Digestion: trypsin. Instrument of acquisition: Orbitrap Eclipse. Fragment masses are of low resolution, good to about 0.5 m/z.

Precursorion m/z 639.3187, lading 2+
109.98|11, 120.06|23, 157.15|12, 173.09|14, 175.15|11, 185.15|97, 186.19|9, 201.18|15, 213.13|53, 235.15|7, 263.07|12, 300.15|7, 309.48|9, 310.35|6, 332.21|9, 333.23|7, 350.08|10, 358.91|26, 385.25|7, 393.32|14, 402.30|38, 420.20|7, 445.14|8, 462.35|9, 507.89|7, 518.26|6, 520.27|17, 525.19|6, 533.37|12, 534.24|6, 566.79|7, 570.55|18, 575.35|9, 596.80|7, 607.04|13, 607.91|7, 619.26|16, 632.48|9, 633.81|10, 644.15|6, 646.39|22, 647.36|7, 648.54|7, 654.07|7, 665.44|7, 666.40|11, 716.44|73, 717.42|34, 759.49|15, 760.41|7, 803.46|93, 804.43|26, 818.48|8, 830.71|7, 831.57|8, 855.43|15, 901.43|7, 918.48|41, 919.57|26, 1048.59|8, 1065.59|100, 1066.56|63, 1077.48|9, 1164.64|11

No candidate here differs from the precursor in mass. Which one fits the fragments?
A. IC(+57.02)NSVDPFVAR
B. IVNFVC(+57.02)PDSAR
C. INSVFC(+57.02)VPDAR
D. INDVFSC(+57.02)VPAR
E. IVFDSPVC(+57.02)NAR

E. Matched fragment ions of the b and y series: 4 for A, 9 for B, 4 for C, 2 for D and 13 for E.

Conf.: near certain, 99%
Matched peaks: y(9) (1065.59); a(2) (185.15); y(7) (803.46); y(6) (716.44); y(9) isotope (1066.56); b(2) (213.13); y(8) (918.48); y(7)++ (402.30); y(6) isotope (717.42); y(8) isotope (919.57); y(7) isotope (804.43); y(6)++ (358.91); immonium F (120.06); y(4) (520.27); y(5) (619.26); y(7)-H2O++ (393.32); y(9)++ (533.37); y(1)-H2O (157.15); y(10) (1164.64); y(1) (175.15); a(3) (332.21); y(9)-NH3 (1048.59)